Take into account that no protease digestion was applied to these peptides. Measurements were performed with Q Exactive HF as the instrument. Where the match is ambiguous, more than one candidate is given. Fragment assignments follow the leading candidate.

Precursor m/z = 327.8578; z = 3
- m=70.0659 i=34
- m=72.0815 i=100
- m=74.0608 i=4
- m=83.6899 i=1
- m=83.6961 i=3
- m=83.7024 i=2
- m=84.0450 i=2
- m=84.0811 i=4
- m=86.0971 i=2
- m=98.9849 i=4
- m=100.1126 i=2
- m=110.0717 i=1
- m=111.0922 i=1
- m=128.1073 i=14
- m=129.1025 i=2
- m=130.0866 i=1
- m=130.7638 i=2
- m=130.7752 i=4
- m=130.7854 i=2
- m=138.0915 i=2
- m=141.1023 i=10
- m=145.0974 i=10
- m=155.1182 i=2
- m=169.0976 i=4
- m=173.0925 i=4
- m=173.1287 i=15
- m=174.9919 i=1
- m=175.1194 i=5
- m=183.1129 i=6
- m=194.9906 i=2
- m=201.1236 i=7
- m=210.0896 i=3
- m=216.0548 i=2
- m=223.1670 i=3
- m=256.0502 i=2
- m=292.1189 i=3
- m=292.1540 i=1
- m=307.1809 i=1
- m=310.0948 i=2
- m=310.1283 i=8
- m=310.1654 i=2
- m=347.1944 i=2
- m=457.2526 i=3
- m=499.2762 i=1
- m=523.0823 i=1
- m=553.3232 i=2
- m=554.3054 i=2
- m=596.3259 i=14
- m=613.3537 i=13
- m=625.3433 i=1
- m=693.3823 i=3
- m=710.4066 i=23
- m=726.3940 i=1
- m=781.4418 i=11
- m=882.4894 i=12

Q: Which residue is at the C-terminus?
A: Residue: arginine (R).

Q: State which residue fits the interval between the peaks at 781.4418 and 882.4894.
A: A gap of 101.0476 fits threonine (T), residue mass 101.0477.

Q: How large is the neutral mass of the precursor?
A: 980.552 Da, obtained as 3 × (m/z − 1.00728).

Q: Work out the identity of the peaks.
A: y1 = 175.1194, y5 = 613.3537, y5^2 = 307.1809, y6 = 710.4066, y7 = 781.4418, y8 = 882.4894, b2 = 201.1236, y4-17 = 499.2762, y5-17 = 596.3259, y6-17 = 693.3823, y6-17^2 = 347.1944, b2-18 = 183.1129, a2 = 173.1287, int. AP-28 = 141.1023, int. TA-28 = 145.0974, int. AP = 169.0976, int. TA = 173.0925, Imm-P = 70.0659, Imm-V = 72.0815, Imm-T = 74.0608

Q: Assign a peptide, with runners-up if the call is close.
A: VTAPPARNR, probability 0.99

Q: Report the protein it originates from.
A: CGG triplet repeat-binding protein 1 (CGGBP1, Q9UFW8), residues 6 to 14.